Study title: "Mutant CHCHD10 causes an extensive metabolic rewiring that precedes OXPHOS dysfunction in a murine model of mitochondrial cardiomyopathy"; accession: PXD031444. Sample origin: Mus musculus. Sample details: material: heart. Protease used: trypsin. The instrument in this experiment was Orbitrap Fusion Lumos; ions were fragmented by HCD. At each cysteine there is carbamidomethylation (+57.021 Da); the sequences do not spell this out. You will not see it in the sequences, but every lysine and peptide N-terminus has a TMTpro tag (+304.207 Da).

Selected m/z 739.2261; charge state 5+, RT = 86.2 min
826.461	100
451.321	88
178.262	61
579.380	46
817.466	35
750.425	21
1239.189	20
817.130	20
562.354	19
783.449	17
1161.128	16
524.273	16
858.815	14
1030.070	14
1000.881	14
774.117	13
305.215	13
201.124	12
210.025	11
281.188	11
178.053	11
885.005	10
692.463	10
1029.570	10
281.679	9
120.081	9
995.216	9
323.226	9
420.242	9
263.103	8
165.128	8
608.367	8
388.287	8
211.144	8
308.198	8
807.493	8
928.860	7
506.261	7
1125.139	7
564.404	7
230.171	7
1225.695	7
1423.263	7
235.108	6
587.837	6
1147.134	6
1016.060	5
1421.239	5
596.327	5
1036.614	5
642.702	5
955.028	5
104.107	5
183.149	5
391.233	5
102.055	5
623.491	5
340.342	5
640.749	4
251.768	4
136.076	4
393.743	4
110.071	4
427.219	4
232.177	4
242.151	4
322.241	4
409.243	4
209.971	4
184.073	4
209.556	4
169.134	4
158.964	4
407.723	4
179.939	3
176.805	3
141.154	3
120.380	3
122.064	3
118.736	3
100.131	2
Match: DLPRPSEVNETILRPLNVEPPLTDLQK (confidence 0.90)
Chemical formula: C152[13C]14H277N39[15N]4O50
Intensity explained: 51%
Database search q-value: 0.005
Protein: Cell division cycle 5-like protein (Cdc5l, Q6A068)
Fragment annotation: 826.461 b19^3+, 451.321 y1, 579.380 y2, 750.425 b17^3+, 1239.189 b19^2+, 562.354 y2-NH3, 783.449 b18^3+, 524.273 internal-PPLTD, 858.815 b20^3+, 1000.881 b24^3+, 305.215 whole tag, 692.463 y3, 281.679 y2-NH3^2+, 420.242 b1, 608.367 y8^2+, 211.144 internal-LP, 308.198 internal-PPL, 807.493 y4, 928.860 b22^3+, 1125.139 b17^2+, 183.149 internal-LP-CO, 102.055 imm. E, 393.743 b4^2+, 427.219 internal-PLTD, 242.151 internal-LQ, 409.243 internal-PPLT